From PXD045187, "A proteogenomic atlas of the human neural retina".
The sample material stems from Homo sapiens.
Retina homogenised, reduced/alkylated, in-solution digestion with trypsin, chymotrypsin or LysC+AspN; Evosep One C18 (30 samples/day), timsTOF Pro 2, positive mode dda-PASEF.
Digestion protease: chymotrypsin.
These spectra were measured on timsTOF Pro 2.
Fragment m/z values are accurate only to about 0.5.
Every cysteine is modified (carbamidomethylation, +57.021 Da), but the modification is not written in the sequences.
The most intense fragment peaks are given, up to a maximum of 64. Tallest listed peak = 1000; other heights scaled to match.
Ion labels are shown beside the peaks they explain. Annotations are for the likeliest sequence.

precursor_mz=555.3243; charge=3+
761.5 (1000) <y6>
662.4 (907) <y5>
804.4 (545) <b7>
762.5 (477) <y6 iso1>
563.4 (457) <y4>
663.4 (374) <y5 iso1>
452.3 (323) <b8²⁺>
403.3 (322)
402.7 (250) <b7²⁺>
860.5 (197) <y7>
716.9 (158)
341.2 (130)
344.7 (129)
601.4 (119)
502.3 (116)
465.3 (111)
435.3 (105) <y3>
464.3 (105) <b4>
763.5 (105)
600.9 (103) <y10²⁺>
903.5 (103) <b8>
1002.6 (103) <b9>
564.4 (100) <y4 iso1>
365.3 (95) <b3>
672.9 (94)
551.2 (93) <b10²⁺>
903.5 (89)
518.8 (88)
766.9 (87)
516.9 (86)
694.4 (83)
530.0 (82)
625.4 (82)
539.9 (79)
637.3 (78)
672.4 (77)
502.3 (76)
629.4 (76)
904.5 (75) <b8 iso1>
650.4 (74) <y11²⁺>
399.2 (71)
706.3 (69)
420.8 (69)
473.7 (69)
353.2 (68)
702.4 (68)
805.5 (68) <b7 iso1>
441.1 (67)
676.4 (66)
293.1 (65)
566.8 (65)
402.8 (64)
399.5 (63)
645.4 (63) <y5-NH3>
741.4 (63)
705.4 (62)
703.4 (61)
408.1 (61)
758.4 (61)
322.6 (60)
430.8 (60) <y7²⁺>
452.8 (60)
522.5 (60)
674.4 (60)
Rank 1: KHVVPNEVVVQRLF - very strong
Mods: none
Theoretical neutral mass: 1662.9570 Da
Matched intensity: 61%
Cleavages seen: 7 of 13
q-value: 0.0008
Stretches of unproven order: K1-V3, P5-E7, R12-F14